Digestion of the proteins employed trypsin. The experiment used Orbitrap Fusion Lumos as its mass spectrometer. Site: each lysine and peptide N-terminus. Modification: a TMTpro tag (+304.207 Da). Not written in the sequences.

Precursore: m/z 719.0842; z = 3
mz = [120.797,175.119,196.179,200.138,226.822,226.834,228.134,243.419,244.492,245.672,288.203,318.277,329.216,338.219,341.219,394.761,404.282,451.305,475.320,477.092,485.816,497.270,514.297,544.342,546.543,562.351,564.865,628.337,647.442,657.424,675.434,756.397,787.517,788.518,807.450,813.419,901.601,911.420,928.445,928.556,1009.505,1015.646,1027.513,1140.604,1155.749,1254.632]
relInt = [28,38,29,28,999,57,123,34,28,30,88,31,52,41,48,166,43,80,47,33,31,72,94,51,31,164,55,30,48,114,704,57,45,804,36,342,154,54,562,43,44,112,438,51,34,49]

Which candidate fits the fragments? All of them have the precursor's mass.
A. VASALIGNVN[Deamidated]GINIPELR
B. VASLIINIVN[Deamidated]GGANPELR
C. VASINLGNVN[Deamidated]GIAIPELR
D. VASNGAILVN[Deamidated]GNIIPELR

Option B: VASLIINIVN[Deamidated]GGANPELR.

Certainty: 99%
Assigned peaks: 175.119 -> y_1, 200.138 -> int(IN-CO), 228.134 -> int(IN), 288.203 -> y_2, 341.219 -> int(IIN), 404.282 -> b_1, 475.320 -> b_2, 497.270 -> y_4-NH3, 514.297 -> y_4, 544.342 -> b_3-H2O, 562.351 -> b_3, 628.337 -> y_5, 647.442 -> a_4, 657.424 -> b_4-H2O, 675.434 -> b_4, 756.397 -> y_7, 788.518 -> b_5, 813.419 -> y_8, 901.601 -> b_6, 911.420 -> y_9-NH3, 928.445 -> y_9, 1009.505 -> y_10-H2O, 1015.646 -> b_7, 1027.513 -> y_10, 1140.604 -> y_11, 1254.632 -> y_12